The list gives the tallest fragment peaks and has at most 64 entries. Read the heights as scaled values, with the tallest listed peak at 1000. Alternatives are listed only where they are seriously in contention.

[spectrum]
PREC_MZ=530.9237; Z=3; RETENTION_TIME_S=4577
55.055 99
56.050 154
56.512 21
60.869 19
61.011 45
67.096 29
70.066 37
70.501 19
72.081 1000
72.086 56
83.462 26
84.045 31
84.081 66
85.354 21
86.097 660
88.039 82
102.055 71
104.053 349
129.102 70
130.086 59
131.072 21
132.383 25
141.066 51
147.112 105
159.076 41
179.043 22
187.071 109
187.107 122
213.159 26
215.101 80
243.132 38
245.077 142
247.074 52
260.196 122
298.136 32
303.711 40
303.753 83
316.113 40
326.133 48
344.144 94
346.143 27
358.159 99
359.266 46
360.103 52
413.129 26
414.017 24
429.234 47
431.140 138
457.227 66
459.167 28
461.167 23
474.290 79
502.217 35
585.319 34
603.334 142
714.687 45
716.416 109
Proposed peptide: ADEDVMDVLEDVIK
ID confidence: 0.99
Alternative assignments: none
PTMs: none
Molecular formula: C67H111N15O27S
Precursor mass error: -0.1 ppm
Explained intensity: 81%
Bond coverage: 9 of 13
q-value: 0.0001
Source protein: DNA-directed RNA polymerase subunit beta' (rpoC, A0A3F3H2A3)
Residues whose order the peaks leave open: A1-D2, V5-V8
Peaks accounted for:
| m/z | ion |
|---|---|
| 72.081 | imm(V) |
| 84.045 | imm(E-H2O) |
| 84.081 | imm(K-NH3) |
| 86.097 | imm(L/I) |
| 88.039 | imm(D) |
| 102.055 | imm(E) |
| 104.053 | imm(M) |
| 129.102 | y1-H2O |
| 130.086 | y1-NH3 |
| 147.112 | y1 |
| 159.076 | a2 |
| 187.071 | b2 |
| 187.107 | internal-DV-CO |
| 213.159 | internal-VL |
| 215.101 | internal-DV |
| 243.132 | internal-LE |
| 245.077 | internal-DE |
| 247.074 | internal-MD |
| 260.196 | y2 |
| 316.113 | b3 |
| 326.133 | internal-EDV-H2O |
| 344.144 | internal-EDV |
| 346.143 | internal-DVM |
| 358.159 | internal-LED |
| 359.266 | y3 |
| 360.103 | internal-DED |
| 413.129 | b4-H2O |
| 431.140 | b4 |
| 457.227 | internal-DVLE |
| 461.167 | internal-DVMD |
| 474.290 | y4 |
| 585.319 | y5-H2O |
| 603.334 | y5 |
| 716.416 | y6 |

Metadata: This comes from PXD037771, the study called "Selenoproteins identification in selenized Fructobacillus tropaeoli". This one is from Fructobacillus tropaeoli. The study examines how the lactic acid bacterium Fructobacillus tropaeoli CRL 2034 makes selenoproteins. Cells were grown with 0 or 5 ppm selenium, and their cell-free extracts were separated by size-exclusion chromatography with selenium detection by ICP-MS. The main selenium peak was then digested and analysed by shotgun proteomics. Sample details: strain: CRL 2034; material: cell-free extract; medium: MRSf; time: 24 h growth; extract: size-exclusion chromatography selenium peak fraction, trypsin digest. The digestion used trypsin. Instrument = Q Exactive HF; fragmentation = HCD.